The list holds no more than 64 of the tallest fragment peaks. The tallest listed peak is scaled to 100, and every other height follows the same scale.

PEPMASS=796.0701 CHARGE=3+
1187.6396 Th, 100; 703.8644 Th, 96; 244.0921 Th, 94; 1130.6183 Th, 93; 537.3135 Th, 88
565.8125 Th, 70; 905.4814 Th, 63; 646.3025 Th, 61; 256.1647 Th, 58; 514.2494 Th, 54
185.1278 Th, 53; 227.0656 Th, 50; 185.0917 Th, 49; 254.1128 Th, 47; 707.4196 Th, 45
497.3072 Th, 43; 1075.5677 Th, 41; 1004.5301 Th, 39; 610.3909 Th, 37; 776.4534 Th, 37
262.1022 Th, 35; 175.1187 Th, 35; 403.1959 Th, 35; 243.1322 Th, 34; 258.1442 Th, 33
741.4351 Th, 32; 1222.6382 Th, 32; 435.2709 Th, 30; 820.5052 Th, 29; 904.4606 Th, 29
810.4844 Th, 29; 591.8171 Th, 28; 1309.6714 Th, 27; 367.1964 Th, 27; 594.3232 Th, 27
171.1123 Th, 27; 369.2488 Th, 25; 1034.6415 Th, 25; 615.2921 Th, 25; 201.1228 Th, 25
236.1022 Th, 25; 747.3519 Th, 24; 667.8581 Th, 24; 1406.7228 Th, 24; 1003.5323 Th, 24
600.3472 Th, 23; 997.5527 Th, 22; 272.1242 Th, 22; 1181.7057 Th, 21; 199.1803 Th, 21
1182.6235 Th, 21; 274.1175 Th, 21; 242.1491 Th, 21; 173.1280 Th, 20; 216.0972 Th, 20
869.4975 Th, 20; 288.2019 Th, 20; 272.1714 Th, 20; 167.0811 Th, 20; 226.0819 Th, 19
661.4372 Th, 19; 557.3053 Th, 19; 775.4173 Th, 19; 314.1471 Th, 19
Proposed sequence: LAALQLMQQNASQLETPSSLEN 0.99
Matched intensity: 29%
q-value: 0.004
Protein: Clustered mitochondria protein homolog (CLUH, O75153)
Protein's organism: Homo sapiens
Measured neutral mass: 2385.188 Da
Residues the ladder does not order: L1-A2, N10-A11, S12-E15, P17-L20, E21-N22
Identified fragments:
b2: 185.13
y2-H2O: 244.09
internal-PSS-H2O: 254.11
b3: 256.16
y2: 262.10
internal-PSS: 272.12
internal-QNA: 314.15
b4: 369.25
b5: 497.31
internal-PSSLE: 514.25
b6: 610.39
y6: 646.30
b7: 741.44
y7: 747.35
b8: 869.50
b9: 997.55
b11: 1182.62

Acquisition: Organisms in this study: Homo sapiens and Mus musculus. The digestion used trypsin. The instrument in this experiment was Q Exactive.